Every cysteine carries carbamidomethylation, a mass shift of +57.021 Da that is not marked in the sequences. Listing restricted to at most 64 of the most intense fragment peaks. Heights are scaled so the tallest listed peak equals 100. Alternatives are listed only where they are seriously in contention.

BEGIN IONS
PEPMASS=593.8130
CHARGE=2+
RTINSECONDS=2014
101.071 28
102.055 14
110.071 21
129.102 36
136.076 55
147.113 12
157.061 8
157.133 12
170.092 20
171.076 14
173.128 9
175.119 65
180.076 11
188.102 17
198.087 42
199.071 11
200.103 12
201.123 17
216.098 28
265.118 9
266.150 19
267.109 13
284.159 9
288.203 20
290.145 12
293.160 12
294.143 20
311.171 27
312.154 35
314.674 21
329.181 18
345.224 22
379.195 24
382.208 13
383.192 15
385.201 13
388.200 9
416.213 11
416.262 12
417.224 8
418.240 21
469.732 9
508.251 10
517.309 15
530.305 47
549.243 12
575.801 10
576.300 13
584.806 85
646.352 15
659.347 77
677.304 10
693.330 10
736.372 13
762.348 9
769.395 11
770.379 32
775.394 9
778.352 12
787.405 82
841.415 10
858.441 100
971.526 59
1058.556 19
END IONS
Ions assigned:
m/z 175.12: y1
m/z 288.20: y2
m/z 345.22: y3
m/z 416.26: y4
m/z 530.31: y5
m/z 659.35: y6
m/z 787.41: y7
m/z 858.44: y8
m/z 971.53: y9
m/z 1058.56: y10
m/z 216.10: b2
m/z 329.18: b3
m/z 769.40: y7-H2O
m/z 770.38: y7-NH3
m/z 385.20: y7-H2O 2+
m/z 841.42: y8-NH3
m/z 198.09: b2-H2O
m/z 199.07: b2-NH3
m/z 311.17: b3-H2O
m/z 312.15: b3-NH3
m/z 382.21: b4-H2O
m/z 383.19: b4-NH3
m/z 101.07: a1
m/z 188.10: a2
m/z 584.81: p-H2O 2+
m/z 173.13: internal-SL-CO
m/z 200.10: internal-AQ
m/z 201.12: internal-SL
m/z 102.06: imm(E)
Top candidate: QSLAQENAGLR
Match probability: 0.99
PTMs: none; Elemental formula: C48H83N17O18; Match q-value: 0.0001; Protein: Protein Hook homolog 2 (HOOK2, Q96ED9); Residues: 209-219; Measured neutral mass: 1185.611 Da; Order taken from the database: none

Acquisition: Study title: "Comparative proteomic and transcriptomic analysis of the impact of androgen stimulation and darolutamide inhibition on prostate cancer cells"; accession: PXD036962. Sample organism: Homo sapiens. Androgen-sensitive VCaP prostate cancer cells were stimulated with the synthetic androgen R1881 and treated with the AR antagonist darolutamide, and profiled by label-free proteomics at two time points. The study compares protein responses with transcript responses to androgen stimulation and AR inhibition. Enzymatic digestion was performed using trypsin. Acquired on Q Exactive Plus with HCD.